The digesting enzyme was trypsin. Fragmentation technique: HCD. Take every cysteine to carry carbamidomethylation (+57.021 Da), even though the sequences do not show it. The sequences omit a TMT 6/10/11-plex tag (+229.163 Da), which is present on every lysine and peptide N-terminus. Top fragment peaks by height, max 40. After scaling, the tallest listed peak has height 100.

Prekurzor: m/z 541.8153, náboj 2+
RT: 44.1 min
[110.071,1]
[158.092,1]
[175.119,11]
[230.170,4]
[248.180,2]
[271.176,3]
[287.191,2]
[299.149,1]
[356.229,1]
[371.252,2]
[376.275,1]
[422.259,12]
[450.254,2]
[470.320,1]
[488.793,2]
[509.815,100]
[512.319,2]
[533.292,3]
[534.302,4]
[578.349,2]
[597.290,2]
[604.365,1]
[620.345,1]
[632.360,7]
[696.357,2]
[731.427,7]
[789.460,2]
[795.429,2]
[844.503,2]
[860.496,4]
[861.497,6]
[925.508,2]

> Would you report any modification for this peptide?
Yes; oxidation on M3.

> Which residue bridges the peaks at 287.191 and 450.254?
Gap of 163.063 observed, consistent with residue mass 163.063 for tyrosine (Y).

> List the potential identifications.
GYM(+15.99)VVLR - secure

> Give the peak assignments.
precursor-CH4SO 2+ at 509.815, a2 at 422.259, y1 at 175.119, b4-CH4SO at 632.360, b5-CH4SO at 731.427, tag ion at 230.170, b3-CH4SO at 533.292, y2-NH3 at 271.176, b4 at 696.357, b3 at 597.290, b2 at 450.254, b5 at 795.429, b1 at 287.191, y1-NH3 at 158.092

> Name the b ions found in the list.
b1, b2, b3, b4 and b5.

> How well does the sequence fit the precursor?
The error is +0.3 ppm, given a calculated m/z of 541.8151.